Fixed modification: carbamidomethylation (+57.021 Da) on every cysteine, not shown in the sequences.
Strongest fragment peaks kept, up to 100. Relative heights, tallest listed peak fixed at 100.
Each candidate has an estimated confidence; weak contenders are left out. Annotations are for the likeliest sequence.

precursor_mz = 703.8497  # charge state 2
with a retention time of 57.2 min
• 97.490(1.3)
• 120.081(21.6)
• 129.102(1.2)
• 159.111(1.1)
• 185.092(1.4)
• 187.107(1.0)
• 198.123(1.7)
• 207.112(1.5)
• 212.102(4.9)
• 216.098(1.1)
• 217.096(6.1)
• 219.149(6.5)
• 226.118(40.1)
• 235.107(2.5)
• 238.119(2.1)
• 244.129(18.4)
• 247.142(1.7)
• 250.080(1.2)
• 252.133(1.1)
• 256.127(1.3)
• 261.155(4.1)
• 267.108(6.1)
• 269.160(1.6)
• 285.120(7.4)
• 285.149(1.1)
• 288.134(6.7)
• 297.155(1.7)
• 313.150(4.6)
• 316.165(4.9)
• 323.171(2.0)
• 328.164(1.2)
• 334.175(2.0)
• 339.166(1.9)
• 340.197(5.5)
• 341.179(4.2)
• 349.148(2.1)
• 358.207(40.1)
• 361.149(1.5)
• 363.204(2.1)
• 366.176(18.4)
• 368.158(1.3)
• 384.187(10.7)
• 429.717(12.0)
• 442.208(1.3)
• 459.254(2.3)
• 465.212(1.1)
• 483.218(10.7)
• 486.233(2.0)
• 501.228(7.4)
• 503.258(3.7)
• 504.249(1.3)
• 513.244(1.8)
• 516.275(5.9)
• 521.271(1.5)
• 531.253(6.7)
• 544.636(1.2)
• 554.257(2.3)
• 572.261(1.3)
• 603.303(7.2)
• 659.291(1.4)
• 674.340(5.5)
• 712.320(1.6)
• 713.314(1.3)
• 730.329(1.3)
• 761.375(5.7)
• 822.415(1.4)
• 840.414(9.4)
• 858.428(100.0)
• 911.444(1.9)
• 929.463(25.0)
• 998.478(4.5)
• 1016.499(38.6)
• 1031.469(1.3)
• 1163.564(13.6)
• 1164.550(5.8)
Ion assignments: imm(F) (120.081); y1-H2O+ (129.102); int SV-CO (159.111); int PS (185.092); int SV (187.107); int FS-CO (207.112); int PN (212.102); int ASG (216.098); int FS-H2O (217.096); int VF-CO (219.149); b3-H2O+ (226.118); int FS (235.107); int SAP-H2O (238.119); b3+ (244.129); int VF (247.142); int SAP (256.127); y2+ (261.155); int TPN (313.150); int SVF-H2O (316.165); int SVF (334.175); y3-H2O+ (340.197); y3-NH3+ (341.179); y3+ (358.207); y9++ (429.717); y4+ (459.254); int PSASGT (501.228); y5+ (516.275); b6-H2O+ (531.253); y6+ (603.303); y7+ (674.340); y8+ (761.375); y9-H2O+ (840.414); y9+ (858.428); y10-H2O+ (911.444); y10+ (929.463); y11-H2O+ (998.478); y11+ (1016.499); b12-H2O+ (1031.469); y12+ (1163.564)
Suggested sequence: GSVFSAPSASGTPNK
ID confidence: high, 99%
Modified residues: none; Elemental formula: C60H95N17O22; Calculated monoisotopic mass: 1405.6838 Da; Precursor mass error: +0.8 ppm; Share of listed intensity explained: 79%; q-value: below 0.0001; Source protein: Caldesmon 1 (Cald1, E9QA15); Position in protein: 694-708; Species: Mus musculus; Neutral mass: 1405.685 Da

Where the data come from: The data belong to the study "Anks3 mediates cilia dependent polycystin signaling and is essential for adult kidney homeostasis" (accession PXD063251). Source organism: Mus musculus. The sample: strain: Pkd1 flox/flox; Pax8rtTA; TetOCre; material: primary kidney cell culture; extract: anti-Anks3 immunoprecipitate, 75 kDa gel band. Digestion: trypsin. Which instrument? Q Exactive Plus.